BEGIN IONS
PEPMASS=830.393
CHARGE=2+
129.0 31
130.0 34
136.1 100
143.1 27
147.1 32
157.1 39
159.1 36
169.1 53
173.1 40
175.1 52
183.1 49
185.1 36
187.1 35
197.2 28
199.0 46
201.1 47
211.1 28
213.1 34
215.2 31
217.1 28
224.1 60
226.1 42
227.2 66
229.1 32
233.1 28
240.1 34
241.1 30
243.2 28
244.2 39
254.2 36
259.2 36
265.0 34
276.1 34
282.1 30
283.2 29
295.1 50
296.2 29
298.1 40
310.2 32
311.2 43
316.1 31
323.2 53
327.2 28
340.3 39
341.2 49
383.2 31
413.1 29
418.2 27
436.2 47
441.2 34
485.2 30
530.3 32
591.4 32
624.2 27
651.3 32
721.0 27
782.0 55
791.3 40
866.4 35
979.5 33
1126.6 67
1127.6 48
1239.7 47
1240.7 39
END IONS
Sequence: S(+79.97)PGVLFLQFGEETR
Est. probability: 0.99
Modified residues: phosphorylation on S1
Chemical formula: C72H111N18O25P
Calculated monoisotopic mass: 1658.7705 Da
From protein: SRC kinase signaling inhibitor 1 (Srcin1, Q9QWI6)
Protein positions: 247-260
Neutral mass: 1658.771 Da
Interpreted peaks: 157.1 (y1-H2O), 175.1 (y1), 224.1 (b3-H3PO4), 265.0 (b2), 276.1 (y2), 323.2 (b4-H3PO4), 436.2 (b5-H3PO4), 591.4 (y5), 866.4 (y7), 979.5 (y8), 1126.6 (y9), 1127.6 (y9 isotope), 1239.7 (y10), 1240.7 (y10 isotope)

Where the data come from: The sample was taken from Mus musculus. Acquired on Orbitrap Fusion Lumos. Fragment tolerance: 0.5 m/z.